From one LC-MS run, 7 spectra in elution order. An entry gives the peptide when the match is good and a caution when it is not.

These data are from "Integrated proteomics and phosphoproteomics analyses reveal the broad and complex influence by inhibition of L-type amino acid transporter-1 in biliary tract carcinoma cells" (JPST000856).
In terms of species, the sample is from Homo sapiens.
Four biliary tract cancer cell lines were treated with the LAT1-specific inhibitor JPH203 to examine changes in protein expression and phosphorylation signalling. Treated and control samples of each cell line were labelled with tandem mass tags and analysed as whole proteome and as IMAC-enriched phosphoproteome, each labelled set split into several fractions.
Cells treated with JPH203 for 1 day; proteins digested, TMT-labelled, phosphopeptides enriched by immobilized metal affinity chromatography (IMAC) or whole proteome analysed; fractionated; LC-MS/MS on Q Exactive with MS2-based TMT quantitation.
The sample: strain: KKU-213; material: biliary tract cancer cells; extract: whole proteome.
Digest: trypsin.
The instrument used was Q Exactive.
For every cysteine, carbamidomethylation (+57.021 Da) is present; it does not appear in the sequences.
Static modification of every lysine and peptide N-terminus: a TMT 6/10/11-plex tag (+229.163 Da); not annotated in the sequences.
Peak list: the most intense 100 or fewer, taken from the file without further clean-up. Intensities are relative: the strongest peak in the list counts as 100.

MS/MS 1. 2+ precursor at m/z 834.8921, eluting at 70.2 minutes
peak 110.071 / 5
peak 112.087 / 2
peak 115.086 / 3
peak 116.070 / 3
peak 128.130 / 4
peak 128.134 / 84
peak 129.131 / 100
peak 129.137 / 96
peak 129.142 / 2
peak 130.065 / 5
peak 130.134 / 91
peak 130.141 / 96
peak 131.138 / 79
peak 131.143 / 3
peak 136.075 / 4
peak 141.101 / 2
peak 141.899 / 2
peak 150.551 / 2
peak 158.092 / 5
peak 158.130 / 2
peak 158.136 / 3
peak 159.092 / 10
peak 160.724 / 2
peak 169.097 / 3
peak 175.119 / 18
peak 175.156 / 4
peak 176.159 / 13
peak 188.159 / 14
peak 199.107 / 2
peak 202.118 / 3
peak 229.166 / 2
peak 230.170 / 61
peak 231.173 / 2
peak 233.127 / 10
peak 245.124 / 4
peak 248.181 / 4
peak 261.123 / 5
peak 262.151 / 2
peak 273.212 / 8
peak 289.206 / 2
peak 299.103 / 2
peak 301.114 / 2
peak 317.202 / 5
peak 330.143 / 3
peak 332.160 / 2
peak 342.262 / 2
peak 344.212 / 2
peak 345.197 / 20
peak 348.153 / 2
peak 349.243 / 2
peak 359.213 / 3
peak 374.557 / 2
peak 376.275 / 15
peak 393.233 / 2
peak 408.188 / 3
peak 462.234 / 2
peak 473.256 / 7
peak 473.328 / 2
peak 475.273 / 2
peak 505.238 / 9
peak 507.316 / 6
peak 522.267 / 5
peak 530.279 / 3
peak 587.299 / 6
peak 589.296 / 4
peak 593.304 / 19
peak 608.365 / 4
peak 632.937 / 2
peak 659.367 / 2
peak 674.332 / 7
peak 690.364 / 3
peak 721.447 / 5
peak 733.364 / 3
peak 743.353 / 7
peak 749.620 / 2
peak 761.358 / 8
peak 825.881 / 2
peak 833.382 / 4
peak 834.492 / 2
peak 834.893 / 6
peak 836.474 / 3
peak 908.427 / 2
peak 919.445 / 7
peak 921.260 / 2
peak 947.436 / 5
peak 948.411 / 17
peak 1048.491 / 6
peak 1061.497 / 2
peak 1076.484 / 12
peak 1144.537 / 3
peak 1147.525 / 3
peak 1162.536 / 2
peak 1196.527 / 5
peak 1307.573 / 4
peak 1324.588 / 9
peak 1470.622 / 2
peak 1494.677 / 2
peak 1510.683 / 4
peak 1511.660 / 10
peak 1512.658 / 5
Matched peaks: 175.119 (y1 +R); 262.151 (y2 +S); 522.267 (y4 +PY); 593.304 (y5 +A); 908.427 (y7 +WE); 1196.527 (y11); 1324.588 (y12 +Q); 345.197 (b1 +N(deam)); 473.256 (b2 +Q); 530.279 (b3 +G); 587.299 (b4 +G); 674.332 (b5 +S); 761.358 (b6 +S); 947.436 (b7 +W); 1076.484 (b8 +E); 1147.525 (b9 +A); 1494.677 (b12 +PYS); 158.092 (y1-17); 245.124 (y2-17); 408.188 (y3-17); 505.238 (y4-17); 1307.573 (y12-17); 743.353 (b6-18); 317.202 (a1); 733.364 (a6); 919.445 (a7); 1048.491 (a8); 825.881 (p-18^2); 834.893 (p^2); 330.143 (int(QGGS)); 332.160 (int(APY)); 348.153 (int(PYS)); 112.087 (immonium R-17); 136.075 (immonium Y); 159.092 (immonium W); 230.170 (tag ion); 128.130 (tag reporter); 128.134 (tag reporter); 129.131 (tag reporter); 129.137 (tag reporter); 129.142 (tag reporter); 130.134 (tag reporter); 130.141 (tag reporter); 131.138 (tag reporter); 131.143 (tag reporter); 231.173 (tag ion+i)
Best hit: N(deam)QGGSSWEAPYSR
Match confidence: very strong

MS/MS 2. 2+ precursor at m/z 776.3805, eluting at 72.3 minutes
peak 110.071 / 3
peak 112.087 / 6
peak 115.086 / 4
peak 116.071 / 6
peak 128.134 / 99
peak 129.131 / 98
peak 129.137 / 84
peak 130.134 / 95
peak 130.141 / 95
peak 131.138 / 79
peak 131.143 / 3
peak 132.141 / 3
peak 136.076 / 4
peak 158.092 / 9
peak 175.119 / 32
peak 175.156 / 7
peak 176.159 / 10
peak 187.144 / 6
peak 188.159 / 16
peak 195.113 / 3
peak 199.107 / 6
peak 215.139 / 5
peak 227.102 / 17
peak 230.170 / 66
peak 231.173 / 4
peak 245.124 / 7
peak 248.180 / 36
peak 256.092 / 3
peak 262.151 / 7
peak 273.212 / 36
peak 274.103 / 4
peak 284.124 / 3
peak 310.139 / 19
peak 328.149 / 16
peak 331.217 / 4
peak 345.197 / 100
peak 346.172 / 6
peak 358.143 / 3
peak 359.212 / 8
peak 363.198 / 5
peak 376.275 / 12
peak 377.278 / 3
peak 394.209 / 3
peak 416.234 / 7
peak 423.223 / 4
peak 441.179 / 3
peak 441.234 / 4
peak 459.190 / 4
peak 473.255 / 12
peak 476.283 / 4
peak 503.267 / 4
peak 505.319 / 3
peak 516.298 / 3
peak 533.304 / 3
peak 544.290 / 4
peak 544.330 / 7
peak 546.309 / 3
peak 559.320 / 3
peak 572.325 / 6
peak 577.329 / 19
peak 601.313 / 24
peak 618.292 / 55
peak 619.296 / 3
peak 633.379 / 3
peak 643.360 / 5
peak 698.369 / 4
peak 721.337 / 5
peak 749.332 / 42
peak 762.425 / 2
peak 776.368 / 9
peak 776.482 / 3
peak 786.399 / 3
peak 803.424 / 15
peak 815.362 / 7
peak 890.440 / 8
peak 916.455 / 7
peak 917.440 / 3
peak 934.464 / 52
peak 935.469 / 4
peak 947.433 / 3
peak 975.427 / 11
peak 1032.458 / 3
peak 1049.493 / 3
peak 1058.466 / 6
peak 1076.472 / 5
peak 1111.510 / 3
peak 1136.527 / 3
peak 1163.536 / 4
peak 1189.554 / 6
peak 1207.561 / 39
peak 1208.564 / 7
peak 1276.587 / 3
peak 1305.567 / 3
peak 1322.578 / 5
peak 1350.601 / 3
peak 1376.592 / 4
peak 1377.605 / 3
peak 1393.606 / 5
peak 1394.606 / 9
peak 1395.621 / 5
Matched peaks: 175.119 (y1 +R); 262.151 (y2 +S); 363.198 (y3 +T); 476.283 (y4 +I); 577.329 (y5 +T); 803.424 (y7 +PE); 934.464 (y8 +M); 1049.493 (y9 +D); 1136.527 (y10 +S); 1207.561 (y11 +A); 345.197 (b1 +N(deam)); 416.234 (b2 +A); 503.267 (b3 +S); 618.292 (b4 +D); 749.332 (b5 +M); 975.427 (b7 +PE); 1076.472 (b8 +T); 1189.554 (b9 +I); 158.092 (y1-17); 245.124 (y2-17); 346.172 (y3-17); 559.320 (y5-18); 786.399 (y7-17); 916.455 (y8-18); 917.440 (y8-17); 1032.458 (y9-17); 1058.466 (b8-18); 721.337 (a5); 947.433 (a7); 187.144 (int(TI-28)); 199.107 (int(PE-28)); 215.139 (int(TI)); 227.102 (int(PE)); 256.092 (int(ASD-18)); 274.103 (int(ASD)); 310.139 (int(PET-18)); 328.149 (int(PET)); 358.143 (int(MPE)); 441.234 (int(PETI)); 459.190 (int(MPET)); 112.087 (immonium R-17); 230.170 (tag ion); 128.134 (tag reporter); 129.131 (tag reporter); 129.137 (tag reporter); 130.134 (tag reporter); 130.141 (tag reporter); 131.138 (tag reporter); 131.143 (tag reporter); 132.141 (tag reporter+i); 231.173 (tag ion+i); 619.296 (b4+i); 935.469 (y8+i); 1208.564 (y11+i)
Best hit: N(deam)ASDMPETITSR
Match confidence: very strong

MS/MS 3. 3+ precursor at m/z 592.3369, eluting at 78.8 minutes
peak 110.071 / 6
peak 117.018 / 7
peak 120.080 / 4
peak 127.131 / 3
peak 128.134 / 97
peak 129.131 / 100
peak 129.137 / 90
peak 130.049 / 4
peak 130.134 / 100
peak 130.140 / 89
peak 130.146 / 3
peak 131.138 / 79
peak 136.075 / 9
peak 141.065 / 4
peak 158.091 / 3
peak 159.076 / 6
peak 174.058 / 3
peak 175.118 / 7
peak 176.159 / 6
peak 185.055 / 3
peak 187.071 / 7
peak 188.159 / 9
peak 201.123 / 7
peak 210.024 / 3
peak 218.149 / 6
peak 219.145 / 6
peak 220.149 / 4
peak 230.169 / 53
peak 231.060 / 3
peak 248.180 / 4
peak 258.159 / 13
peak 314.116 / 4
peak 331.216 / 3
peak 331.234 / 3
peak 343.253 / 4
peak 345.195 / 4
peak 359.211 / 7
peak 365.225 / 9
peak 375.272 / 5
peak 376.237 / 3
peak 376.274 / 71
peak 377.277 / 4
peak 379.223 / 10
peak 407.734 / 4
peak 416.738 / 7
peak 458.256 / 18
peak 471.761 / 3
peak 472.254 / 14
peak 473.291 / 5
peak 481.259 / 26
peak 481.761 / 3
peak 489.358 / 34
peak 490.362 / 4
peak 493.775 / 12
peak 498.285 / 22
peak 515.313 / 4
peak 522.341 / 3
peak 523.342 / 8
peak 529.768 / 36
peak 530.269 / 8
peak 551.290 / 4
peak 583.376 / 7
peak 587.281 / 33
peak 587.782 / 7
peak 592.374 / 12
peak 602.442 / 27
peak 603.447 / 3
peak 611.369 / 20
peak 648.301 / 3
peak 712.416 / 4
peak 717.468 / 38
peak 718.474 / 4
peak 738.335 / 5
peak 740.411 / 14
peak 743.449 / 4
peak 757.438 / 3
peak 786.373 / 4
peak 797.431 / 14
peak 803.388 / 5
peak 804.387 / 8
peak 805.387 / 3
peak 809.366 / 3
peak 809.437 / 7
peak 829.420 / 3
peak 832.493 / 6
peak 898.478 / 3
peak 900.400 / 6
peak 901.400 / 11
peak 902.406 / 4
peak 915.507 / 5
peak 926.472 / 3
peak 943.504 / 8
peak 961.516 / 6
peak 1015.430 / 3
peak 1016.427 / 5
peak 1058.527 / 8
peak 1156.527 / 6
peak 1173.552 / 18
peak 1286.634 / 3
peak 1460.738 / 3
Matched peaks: 376.274 (y1 +K); 489.358 (y2 +L); 602.442 (y3 +L); 717.468 (y4 +D); 832.493 (y5 +N(deam)); 359.211 (b1 +E); 515.313 (b2 +R); 258.159 (b2^2); 757.438 (b4 +LE); 379.223 (b4^2); 407.734 (b5^2 +G); 943.504 (b6 +E); 472.254 (b6^2); 1058.527 (b7 +N(deam)); 529.768 (b7^2); 1173.552 (b8 +D); 587.281 (b8^2); 1286.634 (b9 +L); 498.285 (b2-17); 611.369 (b3-17); 740.411 (b4-17); 797.431 (b5-17); 926.472 (b6-17); 1156.527 (b8-17); 331.216 (a1); 915.507 (a6); 159.076 (int(EG-28)); 187.071 (int(EG)); 231.060 (int(N(deam)D)); 230.169 (tag ion); 127.131 (tag reporter); 128.134 (tag reporter); 129.131 (tag reporter); 129.137 (tag reporter); 130.134 (tag reporter); 130.140 (tag reporter); 130.146 (tag reporter); 131.138 (tag reporter); 377.277 (y1+i); 490.362 (y2+i); 530.269 (b7^2+i); 587.782 (b8^2+i); 603.447 (y3+i); 718.474 (y4+i)
Best hit: ERLEGEN(deam)DLLK
Match confidence: very strong

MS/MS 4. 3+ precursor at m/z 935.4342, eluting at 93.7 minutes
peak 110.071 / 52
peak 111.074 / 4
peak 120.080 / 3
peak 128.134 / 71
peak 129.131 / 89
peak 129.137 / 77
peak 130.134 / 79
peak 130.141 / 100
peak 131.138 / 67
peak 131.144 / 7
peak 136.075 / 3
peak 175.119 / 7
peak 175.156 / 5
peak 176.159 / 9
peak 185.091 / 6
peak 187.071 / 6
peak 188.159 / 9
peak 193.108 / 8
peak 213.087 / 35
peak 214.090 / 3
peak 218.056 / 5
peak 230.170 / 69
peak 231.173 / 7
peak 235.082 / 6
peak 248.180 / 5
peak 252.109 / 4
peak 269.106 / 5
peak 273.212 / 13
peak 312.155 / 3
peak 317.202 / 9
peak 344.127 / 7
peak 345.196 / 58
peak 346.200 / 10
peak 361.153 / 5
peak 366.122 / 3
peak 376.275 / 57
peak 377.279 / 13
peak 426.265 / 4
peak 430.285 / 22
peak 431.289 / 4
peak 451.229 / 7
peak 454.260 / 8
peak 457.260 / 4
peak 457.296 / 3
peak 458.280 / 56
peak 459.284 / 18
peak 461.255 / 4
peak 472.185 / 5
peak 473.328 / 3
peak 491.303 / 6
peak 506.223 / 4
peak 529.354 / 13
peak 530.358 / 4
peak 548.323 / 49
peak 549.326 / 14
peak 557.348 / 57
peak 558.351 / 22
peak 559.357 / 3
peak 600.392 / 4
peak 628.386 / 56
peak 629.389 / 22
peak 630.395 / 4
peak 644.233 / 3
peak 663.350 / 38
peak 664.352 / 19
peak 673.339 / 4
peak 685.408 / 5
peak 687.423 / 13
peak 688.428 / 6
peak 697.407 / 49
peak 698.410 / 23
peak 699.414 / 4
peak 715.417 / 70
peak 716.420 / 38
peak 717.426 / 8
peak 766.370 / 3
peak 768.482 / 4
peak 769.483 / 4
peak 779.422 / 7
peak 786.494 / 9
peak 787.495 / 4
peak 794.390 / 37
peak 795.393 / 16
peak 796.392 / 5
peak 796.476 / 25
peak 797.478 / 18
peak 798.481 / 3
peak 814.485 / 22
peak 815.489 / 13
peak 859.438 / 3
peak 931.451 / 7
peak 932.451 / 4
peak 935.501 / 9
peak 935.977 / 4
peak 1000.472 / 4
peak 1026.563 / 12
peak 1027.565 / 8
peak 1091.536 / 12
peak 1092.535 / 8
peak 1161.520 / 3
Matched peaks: 376.275 (y1 +K); 491.303 (y2 +D); 548.323 (y3 +G); 663.350 (y4 +D); 794.390 (y5 +M); 931.451 (y6 +H); 345.196 (b1 +D); 458.280 (b2 +L); 557.348 (b3 +V); 628.386 (b4 +A); 715.417 (b5 +S); 814.485 (b6 +V); 1026.563 (b8 +PD); 697.407 (b5-18); 796.476 (b6-18); 317.202 (a1); 430.285 (a2); 529.354 (a3); 600.392 (a4); 687.423 (a5); 786.494 (a6); 185.091 (int(PD-28)); 187.071 (int(GE)); 213.087 (int(PD)); 252.109 (int(NH)); 269.106 (int(HM)); 312.155 (int(VPD)); 344.127 (int(PDM)); 472.185 (int(PDMQ)); 644.233 (int(PDMQGD)); 110.071 (immonium H); 230.170 (tag ion); 128.134 (tag reporter); 129.131 (tag reporter); 129.137 (tag reporter); 130.134 (tag reporter); 130.141 (tag reporter); 131.138 (tag reporter); 131.144 (tag reporter); 111.074 (immonium H+i); 214.090 (int(PD)+i); 231.173 (tag ion+i); 346.200 (b1+i); 377.279 (y1+i); 431.289 (a2+i); 459.284 (b2+i); 530.358 (a3+i); 549.326 (y3+i); 558.351 (b3+i); 559.357 (b3+2i); 629.389 (b4+i); 630.395 (b4+2i); 664.352 (y4+i); 688.428 (a5+i); 698.410 (b5-18+i); 699.414 (b5-18+2i); 716.420 (b5+i); 717.426 (b5+2i); 787.495 (a6+i); 795.393 (y5+i); 796.392 (y5+2i); 797.478 (b6-18+i); 798.481 (b6-18+2i); 815.489 (b6+i); 932.451 (y6+i); 1027.565 (b8+i)
Best hit: DLVASVPDMQGDGEDNHMDGDK isolated at M+1
Match confidence: weak
Close rivals: DLVASVPDMQGDGEDN(deam)HMDGDK (very weak)
Either deamidation, or the instrument picked a heavier isotope.

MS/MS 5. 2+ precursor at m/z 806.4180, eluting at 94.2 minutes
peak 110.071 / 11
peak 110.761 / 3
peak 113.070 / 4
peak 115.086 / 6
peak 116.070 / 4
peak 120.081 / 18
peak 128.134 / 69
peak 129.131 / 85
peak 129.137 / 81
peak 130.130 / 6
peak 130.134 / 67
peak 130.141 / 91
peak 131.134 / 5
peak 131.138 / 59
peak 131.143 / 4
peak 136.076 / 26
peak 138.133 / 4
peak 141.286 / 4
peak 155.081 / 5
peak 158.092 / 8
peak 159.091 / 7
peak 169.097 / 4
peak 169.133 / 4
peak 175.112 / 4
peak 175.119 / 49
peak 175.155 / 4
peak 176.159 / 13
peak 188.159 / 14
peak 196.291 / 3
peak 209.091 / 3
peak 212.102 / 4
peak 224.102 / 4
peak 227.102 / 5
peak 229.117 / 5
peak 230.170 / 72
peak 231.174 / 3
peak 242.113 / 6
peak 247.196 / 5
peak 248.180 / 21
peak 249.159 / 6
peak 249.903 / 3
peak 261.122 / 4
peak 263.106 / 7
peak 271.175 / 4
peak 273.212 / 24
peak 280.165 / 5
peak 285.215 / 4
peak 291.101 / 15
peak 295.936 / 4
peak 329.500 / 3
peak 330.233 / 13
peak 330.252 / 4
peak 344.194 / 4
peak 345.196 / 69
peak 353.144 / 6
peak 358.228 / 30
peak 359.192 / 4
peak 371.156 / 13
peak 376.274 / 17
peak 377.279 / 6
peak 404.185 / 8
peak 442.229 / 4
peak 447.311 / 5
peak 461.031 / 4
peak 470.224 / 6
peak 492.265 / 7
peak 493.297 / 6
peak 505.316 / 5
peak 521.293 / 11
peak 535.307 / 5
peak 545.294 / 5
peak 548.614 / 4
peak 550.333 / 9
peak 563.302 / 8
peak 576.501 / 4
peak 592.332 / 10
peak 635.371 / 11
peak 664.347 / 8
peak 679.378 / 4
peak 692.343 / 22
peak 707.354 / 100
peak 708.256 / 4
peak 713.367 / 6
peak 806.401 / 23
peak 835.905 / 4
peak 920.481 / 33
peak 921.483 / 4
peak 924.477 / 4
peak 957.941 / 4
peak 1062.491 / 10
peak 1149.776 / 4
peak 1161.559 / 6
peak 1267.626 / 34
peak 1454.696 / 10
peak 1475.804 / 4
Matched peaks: 175.119 (y1 +R); 550.333 (y4 +VYL); 679.378 (y5 +E); 920.481 (y8 +PGS); 1267.626 (y11 +FAE); 345.196 (b1 +N(deam)); 492.265 (b2 +F); 563.302 (b3 +A); 692.343 (b4 +E); 1062.491 (b8); 1161.559 (b9 +V); 158.092 (y1-17); 271.175 (y2-17); 545.294 (b3-18); 535.307 (a3); 664.347 (a4); 224.102 (int(PGS-18)); 242.113 (int(PGS)); 371.156 (int(EPGS)); 470.224 (int(PGSEV)); 120.081 (immonium F); 136.076 (immonium Y); 230.170 (tag ion); 128.134 (tag reporter); 129.131 (tag reporter); 129.137 (tag reporter); 130.130 (tag reporter); 130.134 (tag reporter); 130.141 (tag reporter); 131.134 (tag reporter); 131.138 (tag reporter); 131.143 (tag reporter); 231.174 (tag ion+i); 921.483 (y8+i)
Best hit: N(deam)FAEPGSEVYLR
Match confidence: very strong

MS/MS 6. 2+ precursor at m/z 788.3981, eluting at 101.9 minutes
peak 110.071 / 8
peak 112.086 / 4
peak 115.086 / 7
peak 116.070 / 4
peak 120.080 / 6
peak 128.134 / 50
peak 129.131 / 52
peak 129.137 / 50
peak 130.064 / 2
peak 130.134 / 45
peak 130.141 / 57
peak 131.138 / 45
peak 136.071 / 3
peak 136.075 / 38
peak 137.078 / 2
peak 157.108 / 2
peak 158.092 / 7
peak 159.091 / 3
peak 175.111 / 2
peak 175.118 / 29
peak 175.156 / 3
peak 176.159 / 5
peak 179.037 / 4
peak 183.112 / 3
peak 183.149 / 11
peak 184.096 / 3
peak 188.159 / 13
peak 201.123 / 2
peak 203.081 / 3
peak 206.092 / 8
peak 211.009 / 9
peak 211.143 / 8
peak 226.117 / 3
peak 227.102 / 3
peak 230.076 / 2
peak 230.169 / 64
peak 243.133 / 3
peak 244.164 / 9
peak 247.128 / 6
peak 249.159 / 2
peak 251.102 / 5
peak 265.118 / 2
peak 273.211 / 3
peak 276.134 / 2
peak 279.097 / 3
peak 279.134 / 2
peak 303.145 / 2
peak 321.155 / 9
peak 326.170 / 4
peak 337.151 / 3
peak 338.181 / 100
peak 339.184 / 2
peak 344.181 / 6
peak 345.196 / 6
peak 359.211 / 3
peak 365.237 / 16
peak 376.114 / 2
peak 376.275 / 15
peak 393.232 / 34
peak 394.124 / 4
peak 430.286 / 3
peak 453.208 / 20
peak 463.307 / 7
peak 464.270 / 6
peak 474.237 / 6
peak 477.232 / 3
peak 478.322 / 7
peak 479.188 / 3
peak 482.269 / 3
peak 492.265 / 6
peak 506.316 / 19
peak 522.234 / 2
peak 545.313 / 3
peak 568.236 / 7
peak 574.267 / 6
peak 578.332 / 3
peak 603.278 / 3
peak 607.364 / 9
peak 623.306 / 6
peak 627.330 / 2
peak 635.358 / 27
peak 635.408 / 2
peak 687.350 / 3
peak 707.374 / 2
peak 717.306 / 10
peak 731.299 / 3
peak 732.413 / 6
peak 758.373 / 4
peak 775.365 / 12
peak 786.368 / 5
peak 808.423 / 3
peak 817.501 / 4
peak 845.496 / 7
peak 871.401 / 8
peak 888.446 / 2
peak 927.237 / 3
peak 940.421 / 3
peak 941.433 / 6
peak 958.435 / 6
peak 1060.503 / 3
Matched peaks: 175.118 (y1 +R); 338.181 (y2 +Y); 453.208 (y3 +D); 568.236 (y4 +N(deam)); 731.299 (y5 +Y); 941.433 (y7 +PL); 393.232 (b1 +Y); 506.316 (b2 +L); 635.358 (b3 +E); 732.413 (b4 +P); 845.496 (b5 +L); 157.108 (y1-18); 158.092 (y1-17); 321.155 (y2-17); 365.237 (a1); 478.322 (a2); 607.364 (a3); 817.501 (a5); 183.149 (int(PL-28)); 211.143 (int(PL)); 227.102 (int(EP)); 243.133 (int(LE)); 251.102 (int(YN(deam)-28)); 279.097 (int(YN(deam))); 394.124 (int(YN(deam)D)); 112.086 (immonium R-17); 136.075 (immonium Y); 230.169 (tag ion); 128.134 (tag reporter); 129.131 (tag reporter); 129.137 (tag reporter); 130.134 (tag reporter); 130.141 (tag reporter); 131.138 (tag reporter); 137.078 (immonium Y+i); 339.184 (y2+i)
Best hit: YLEPLYN(deam)DYR
Match confidence: very strong

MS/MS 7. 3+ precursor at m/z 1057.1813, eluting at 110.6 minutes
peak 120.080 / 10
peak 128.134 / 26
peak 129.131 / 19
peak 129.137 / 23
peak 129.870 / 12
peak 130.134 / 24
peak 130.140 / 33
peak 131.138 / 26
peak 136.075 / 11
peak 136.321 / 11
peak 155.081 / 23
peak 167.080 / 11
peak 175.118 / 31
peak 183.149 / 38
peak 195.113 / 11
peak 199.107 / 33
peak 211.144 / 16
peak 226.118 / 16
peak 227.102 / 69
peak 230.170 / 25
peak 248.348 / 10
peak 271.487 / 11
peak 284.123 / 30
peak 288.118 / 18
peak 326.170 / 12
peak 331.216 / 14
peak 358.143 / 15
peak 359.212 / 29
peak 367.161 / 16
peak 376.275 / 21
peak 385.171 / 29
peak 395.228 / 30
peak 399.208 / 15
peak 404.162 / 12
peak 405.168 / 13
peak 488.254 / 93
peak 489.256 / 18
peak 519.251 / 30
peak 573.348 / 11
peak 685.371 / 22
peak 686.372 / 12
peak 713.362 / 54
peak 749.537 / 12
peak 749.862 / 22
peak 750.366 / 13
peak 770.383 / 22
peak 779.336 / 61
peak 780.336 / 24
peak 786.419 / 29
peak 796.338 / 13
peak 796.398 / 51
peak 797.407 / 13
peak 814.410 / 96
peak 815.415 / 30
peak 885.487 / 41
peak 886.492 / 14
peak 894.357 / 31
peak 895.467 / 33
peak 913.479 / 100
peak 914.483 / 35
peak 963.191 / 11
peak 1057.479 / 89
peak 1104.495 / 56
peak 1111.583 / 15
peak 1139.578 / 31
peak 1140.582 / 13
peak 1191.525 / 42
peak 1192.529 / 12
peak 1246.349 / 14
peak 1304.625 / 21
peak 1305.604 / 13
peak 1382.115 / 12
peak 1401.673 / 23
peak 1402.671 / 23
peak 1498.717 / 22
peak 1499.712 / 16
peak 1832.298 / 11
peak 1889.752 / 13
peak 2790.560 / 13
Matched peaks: 175.118 (y1 +R); 519.251 (y4 +SQE); 779.336 (y6 +ME); 894.357 (y7 +D); 1104.495 (y9 +PI); 1191.525 (y10 +S); 1304.625 (y11 +L); 1401.673 (y12 +P); 1498.717 (y13 +P); 749.862 (y13^2); 359.212 (b1 +E); 488.254 (b2 +E); 713.362 (b4 +PQ); 814.410 (b5 +T); 913.479 (b6 +V); 1139.578 (b8 +PE); 796.398 (b5-18); 895.467 (b6-18); 331.216 (a1); 685.371 (a4); 786.419 (a5); 885.487 (a6); 1111.583 (a8); 155.081 (int(PG)); 183.149 (int(PL-28)); 195.113 (int(PP)); 199.107 (int(TP)); 211.144 (int(PL)); 226.118 (int(PQ)); 227.102 (int(EP)); 284.123 (int(PGE)); 288.118 (int(GET)); 326.170 (int(VPE)); 385.171 (int(PGET)); 395.228 (int(PPLS)); 230.170 (tag ion); 128.134 (tag reporter); 129.131 (tag reporter); 129.137 (tag reporter); 130.134 (tag reporter); 130.140 (tag reporter); 131.138 (tag reporter); 489.256 (b2+i); 686.372 (a4+i); 750.366 (y13^2+i); 780.336 (y6+i); 797.407 (b5-18+i); 815.415 (b5+i); 886.492 (a6+i); 914.483 (b6+i); 1140.582 (b8+i); 1192.529 (y10+i); 1402.671 (y12+i); 1499.712 (y13+i)
Best hit: EEPQTVPEM(ox)PGETPPLSPIDMESQER isolated at M+1
Match confidence: weak
Close rivals: EEPQTVPEMP(ox)GETPPLSPIDMESQER isolated at M+1 (very weak)
These differ only in where the modification sits.